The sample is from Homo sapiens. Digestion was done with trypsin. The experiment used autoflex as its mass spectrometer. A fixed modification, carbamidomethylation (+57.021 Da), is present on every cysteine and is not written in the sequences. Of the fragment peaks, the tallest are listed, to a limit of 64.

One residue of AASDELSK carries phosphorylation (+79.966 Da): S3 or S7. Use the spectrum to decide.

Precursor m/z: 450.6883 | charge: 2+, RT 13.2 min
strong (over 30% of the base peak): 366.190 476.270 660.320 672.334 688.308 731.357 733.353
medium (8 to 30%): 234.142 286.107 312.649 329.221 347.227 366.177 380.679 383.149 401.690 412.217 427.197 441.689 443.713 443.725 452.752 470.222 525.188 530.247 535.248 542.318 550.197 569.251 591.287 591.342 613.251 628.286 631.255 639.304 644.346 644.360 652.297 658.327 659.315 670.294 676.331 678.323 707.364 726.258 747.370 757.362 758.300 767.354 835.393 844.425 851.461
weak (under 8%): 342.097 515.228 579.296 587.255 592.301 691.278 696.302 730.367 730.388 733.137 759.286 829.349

The site is S3, that is, AAS(ph)DELSK. S3, not S7, is consistent with y3+ at 347.227, y4+ at 476.270 and y5+ at 591.287.

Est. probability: 99%
Fragment assignments: 234.142 (y2+); 329.221 (y3-H2O+); 347.227 (y3+); 366.177 (y7-H3PO4++); 441.689 (precursor-H2O++); 476.270 (y4+); 569.251 (b6-H3PO4+); 591.287 (y5+); 660.320 (y6-H3PO4+); 731.357 (y7-H3PO4+); 758.300 (y6+); 829.349 (y7+)